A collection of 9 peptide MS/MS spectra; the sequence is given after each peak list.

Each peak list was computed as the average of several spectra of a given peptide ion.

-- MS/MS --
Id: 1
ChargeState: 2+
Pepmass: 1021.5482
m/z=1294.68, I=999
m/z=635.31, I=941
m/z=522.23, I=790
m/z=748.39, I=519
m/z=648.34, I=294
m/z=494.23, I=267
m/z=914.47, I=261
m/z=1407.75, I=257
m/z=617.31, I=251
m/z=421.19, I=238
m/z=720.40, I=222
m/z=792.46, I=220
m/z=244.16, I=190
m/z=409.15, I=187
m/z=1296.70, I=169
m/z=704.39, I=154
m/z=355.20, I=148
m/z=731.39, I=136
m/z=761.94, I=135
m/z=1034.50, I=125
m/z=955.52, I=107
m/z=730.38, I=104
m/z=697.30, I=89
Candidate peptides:
1) LTC[+57.0215]FILPNQYGHLLQPK - very likely, 90%
Cleavages seen: 7 of 16
Order not fixed by the main ion series: L1-T2, C3-F4, P7-Q9, G11-Q15, P16-K17
Ion assignments: {"244.16": "y2", "792.46": "y7", "955.52": "y8", "1294.68": "y11", "1407.75": "y12", "704.39": "y12^2+", "914.47": "y15^2+", "522.23": "b4", "635.31": "b5", "748.39": "b6", "617.31": "b5-18", "730.38": "b6-18", "494.23": "a4", "720.40": "a6", "409.15": "int(TC[+57.0215]F)", "421.19": "int(C[+57.0215]FI)", "697.30": "int(PNQYGH)"}

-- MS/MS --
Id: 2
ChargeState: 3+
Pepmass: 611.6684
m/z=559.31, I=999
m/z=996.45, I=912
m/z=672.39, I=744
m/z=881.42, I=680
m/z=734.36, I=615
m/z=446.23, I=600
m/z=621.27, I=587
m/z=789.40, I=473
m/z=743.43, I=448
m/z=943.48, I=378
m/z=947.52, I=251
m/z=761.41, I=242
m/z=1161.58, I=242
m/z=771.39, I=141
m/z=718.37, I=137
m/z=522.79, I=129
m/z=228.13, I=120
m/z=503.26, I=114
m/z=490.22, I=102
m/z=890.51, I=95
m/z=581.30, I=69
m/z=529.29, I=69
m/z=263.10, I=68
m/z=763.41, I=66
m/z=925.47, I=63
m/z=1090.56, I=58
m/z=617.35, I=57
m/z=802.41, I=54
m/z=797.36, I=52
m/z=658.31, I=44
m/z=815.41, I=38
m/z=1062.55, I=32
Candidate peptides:
1) LPYLSSGAPGFALLEAAR - very likely, 90%
Cleavages seen: 8 of 17
Order not fixed by the main ion series: L1-G7, E15-R18
Ion assignments: {"446.23": "y4", "559.31": "y5", "672.39": "y6", "743.43": "y7", "890.51": "y8", "947.52": "y9", "522.79": "y10^2+", "718.37": "b7", "789.40": "b8", "943.48": "b10", "1090.56": "b11", "1161.58": "b12", "771.39": "b8-18", "925.47": "b10-18", "761.41": "a8", "1062.55": "a11"}

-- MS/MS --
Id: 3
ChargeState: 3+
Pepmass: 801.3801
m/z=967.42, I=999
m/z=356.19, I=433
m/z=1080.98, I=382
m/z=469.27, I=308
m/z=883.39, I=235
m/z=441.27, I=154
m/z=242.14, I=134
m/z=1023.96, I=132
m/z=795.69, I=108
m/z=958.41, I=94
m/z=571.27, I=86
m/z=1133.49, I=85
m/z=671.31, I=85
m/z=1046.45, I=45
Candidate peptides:
1) LQNLPTETAATESYPDYHSHK - very likely, 90%
Cleavages seen: 7 of 20
Order not fixed by the main ion series: L1-Q2, P5-E12, P15-D16, Y17-K21
Ion assignments: {"671.31": "y5", "883.39": "y7", "1046.45": "y8", "1133.49": "y9", "967.42": "y17^2+", "1023.96": "y18^2+", "1080.98": "y19^2+", "242.14": "b2", "356.19": "b3", "469.27": "b4", "958.41": "y17-18^2+", "441.27": "a4", "795.69": "parent-17^3+"}

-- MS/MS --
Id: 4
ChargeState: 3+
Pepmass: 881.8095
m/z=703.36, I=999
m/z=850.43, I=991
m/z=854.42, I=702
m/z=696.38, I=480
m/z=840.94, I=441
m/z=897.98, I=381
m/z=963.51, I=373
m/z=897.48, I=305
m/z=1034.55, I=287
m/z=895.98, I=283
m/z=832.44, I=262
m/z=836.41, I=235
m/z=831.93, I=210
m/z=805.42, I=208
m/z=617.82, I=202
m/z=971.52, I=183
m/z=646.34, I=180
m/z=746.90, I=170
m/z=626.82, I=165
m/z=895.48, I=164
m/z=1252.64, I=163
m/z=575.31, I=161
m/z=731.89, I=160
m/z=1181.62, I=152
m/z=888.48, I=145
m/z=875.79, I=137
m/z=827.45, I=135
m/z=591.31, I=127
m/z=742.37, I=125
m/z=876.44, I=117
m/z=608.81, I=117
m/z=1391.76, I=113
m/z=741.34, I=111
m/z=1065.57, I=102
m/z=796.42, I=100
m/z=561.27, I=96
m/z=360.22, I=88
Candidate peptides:
1) LHSGTASSIPLSTPIFAIFGANTGVGK - very likely, 90%
Cleavages seen: 12 of 26
Order not fixed by the main ion series: L1-S8, P10-S12, P14-I15, N22-T23, G24-K27
Ion assignments: {"360.22": "y4", "575.31": "y6", "646.34": "y7", "703.36": "y8", "850.43": "y9", "963.51": "y10", "1034.55": "y11", "1181.62": "y12", "591.31": "y12^2+", "1391.76": "y14", "696.38": "y14^2+", "746.90": "y15^2+", "895.48": "y18^2+", "741.34": "b8", "854.42": "b9", "1252.64": "b13", "626.82": "b13^2+", "731.89": "b15^2+", "805.42": "b16^2+", "840.94": "b17^2+", "897.48": "b18^2+", "1065.57": "y22-18^2+", "836.41": "b9-18", "617.82": "b13-18^2+", "796.42": "b16-18^2+", "831.93": "b17-18^2+", "888.48": "b18-18^2+", "875.79": "parent-18^3+", "832.44": "b17-18^2+ M+1", "895.98": "y18^2+ M+1", "897.98": "b18^2+ M+1"}

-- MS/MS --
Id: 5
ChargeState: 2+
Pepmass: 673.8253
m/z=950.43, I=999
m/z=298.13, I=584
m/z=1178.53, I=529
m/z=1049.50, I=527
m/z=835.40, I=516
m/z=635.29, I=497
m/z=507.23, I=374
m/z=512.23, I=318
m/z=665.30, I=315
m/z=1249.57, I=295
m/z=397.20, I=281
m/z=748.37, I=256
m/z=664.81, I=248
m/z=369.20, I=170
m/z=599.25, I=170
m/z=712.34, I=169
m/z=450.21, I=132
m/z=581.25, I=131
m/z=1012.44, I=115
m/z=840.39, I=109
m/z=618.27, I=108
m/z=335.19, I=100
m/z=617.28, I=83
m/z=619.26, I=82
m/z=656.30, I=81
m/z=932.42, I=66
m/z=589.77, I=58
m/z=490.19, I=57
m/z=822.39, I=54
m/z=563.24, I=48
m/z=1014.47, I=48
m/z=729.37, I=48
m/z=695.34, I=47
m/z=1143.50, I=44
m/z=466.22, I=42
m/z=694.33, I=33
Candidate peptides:
1) PAEVDSLQGDSTK - near certain, 99%
Cleavages seen: 10 of 12
Order not fixed by the main ion series: S11-K13
Ion assignments: {"335.19": "y3", "450.21": "y4", "507.23": "y5", "635.29": "y6", "748.37": "y7", "835.40": "y8", "950.43": "y9", "1049.50": "y10", "1178.53": "y11", "589.77": "y11^2+", "1249.57": "y12", "298.13": "b3", "397.20": "b4", "512.23": "b5", "599.25": "b6", "712.34": "b7", "840.39": "b8", "1012.44": "b10", "617.28": "y6-18", "618.27": "y6-17", "932.42": "y9-18", "581.25": "b6-18", "694.33": "b7-18", "822.39": "b8-18", "369.20": "a4", "664.81": "parent-18^2+", "665.30": "parent-17^2+"}

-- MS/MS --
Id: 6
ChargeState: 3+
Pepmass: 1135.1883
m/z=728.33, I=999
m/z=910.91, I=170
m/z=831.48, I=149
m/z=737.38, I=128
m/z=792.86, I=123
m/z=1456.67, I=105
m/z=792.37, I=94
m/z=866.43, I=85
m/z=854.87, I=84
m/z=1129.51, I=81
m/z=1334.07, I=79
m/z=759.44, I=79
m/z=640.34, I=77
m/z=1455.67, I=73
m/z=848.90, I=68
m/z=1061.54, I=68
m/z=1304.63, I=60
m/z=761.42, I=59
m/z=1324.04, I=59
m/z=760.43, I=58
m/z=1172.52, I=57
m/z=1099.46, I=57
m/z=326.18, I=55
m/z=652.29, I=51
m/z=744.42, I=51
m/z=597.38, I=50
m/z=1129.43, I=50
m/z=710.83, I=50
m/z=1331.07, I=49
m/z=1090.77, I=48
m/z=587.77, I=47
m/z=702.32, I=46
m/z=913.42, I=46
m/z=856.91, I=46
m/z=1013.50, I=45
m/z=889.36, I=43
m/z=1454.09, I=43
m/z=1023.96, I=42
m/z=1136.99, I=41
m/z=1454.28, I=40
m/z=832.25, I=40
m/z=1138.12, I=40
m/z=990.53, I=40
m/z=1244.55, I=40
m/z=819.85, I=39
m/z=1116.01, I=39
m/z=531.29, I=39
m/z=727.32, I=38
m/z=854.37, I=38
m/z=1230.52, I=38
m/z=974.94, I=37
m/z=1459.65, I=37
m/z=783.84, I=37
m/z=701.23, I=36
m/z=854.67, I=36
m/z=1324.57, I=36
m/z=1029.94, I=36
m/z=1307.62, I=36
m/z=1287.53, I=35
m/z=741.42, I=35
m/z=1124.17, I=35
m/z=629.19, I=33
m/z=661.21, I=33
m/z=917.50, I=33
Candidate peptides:
1) LLAALNYAC[+57.0215]AN[+0.9840]GADC[+57.0215]GAIQPGGAC[+57.0215]FEPNTVVAH - very likely, 85%
Cleavages seen: 14 of 32
Order not fixed by the main ion series: L1-Y7, N11-A13, D14-A17, P20-G22, A23-C24, N28-V30, V31-H33
Ion assignments: {"326.18": "y3", "640.34": "y6", "737.38": "y7", "866.43": "y8", "1013.50": "y9", "1244.55": "y11", "1455.67": "y14", "728.33": "y14^2+", "792.37": "y15^2+", "848.90": "y16^2+", "1287.53": "y25^2+", "759.44": "b7", "990.53": "b9", "1061.54": "b10", "1304.63": "b13", "783.84": "y15-17^2+", "741.42": "b7-18", "1129.51": "parent-17^3+", "760.43": "b7 M+1", "792.86": "y15^2+ M+1", "1456.67": "y14 M+1"}

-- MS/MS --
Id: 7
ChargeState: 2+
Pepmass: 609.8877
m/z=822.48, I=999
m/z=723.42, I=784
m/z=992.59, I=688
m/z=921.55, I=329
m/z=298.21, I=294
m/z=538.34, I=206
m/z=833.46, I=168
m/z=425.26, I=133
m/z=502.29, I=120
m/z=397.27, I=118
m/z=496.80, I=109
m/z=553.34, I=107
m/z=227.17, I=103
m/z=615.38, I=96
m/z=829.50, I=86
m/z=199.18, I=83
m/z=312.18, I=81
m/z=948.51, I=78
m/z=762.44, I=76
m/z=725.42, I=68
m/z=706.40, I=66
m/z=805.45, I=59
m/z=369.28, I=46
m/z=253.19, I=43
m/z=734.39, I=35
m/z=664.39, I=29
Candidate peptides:
1) LLAVVNALLHR - near certain, 99%
Cleavages seen: 8 of 10
Order not fixed by the main ion series: N6-A7, H10-R11
Ion assignments: {"312.18": "y2", "425.26": "y3", "538.34": "y4", "723.42": "y6", "822.48": "y7", "921.55": "y8", "992.59": "y9", "496.80": "y9^2+", "553.34": "y10^2+", "227.17": "b2", "298.21": "b3", "397.27": "b4", "706.40": "y6-17", "805.45": "y7-17", "664.39": "b7-17", "199.18": "a2", "369.28": "a4"}

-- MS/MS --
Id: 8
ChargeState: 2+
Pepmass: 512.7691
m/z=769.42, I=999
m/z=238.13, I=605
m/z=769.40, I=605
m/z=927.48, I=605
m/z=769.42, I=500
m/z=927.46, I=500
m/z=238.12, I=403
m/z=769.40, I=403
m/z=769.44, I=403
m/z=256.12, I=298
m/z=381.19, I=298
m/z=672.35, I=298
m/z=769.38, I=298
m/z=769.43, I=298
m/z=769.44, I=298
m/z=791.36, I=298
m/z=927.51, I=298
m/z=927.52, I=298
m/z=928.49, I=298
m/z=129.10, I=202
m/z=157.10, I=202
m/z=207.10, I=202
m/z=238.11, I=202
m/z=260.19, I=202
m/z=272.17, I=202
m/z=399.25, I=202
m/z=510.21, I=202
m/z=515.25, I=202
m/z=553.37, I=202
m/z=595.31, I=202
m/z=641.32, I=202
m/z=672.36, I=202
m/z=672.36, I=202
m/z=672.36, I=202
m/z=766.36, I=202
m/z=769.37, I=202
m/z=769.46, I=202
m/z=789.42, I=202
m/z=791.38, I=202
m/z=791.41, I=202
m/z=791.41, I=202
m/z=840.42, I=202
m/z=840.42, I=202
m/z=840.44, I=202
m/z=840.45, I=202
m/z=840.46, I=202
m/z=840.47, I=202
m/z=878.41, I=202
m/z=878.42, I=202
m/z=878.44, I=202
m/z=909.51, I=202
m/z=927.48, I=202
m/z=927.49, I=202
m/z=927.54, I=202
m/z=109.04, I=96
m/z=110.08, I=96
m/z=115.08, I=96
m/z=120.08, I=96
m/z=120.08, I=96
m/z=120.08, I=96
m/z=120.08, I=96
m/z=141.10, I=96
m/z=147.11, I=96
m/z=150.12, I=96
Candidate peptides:
1) PSAPPADELK - near certain, 99%
Cleavages seen: 6 of 9
Order not fixed by the main ion series: P5-E8
Ion assignments: {"147.11": "y1", "260.19": "y2", "672.36": "y6", "769.40": "y7", "840.44": "y8", "927.48": "y9", "256.12": "b3", "878.42": "b9", "129.10": "y1-18", "238.12": "b3-18"}

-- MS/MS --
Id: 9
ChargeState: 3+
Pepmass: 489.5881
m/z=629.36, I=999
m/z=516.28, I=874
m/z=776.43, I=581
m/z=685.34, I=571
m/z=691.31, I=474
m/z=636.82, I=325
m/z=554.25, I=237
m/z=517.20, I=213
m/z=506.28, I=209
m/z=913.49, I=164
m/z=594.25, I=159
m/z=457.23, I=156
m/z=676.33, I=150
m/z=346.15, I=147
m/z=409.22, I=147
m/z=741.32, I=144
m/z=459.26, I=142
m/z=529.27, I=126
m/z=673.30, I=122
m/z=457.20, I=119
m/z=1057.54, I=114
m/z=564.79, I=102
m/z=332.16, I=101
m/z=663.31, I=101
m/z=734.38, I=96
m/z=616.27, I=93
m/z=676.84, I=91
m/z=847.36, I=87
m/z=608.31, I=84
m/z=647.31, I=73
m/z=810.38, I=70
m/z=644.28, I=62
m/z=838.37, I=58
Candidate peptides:
1) PPGSAGSHFLGGAGVR - near certain, 99%
Cleavages seen: 10 of 15
Order not fixed by the main ion series: G6-S7, G12-R16
Ion assignments: {"459.26": "y5", "516.28": "y6", "629.36": "y7", "776.43": "y8", "913.49": "y9", "1057.54": "y11", "529.27": "y11^2+", "564.79": "y12^2+", "608.31": "y13^2+", "636.82": "y14^2+", "685.34": "y15^2+", "457.23": "y15^3+", "554.25": "b7", "691.31": "b8", "346.15": "b8^2+", "838.37": "b9", "676.33": "y15-18^2+", "673.30": "b8-18", "663.31": "a8", "810.38": "a9", "457.20": "int(PGSAGS)", "676.84": "y15-18^2+ M+1"}

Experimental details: The specimen is from Zea mays. Dissociation method: CID.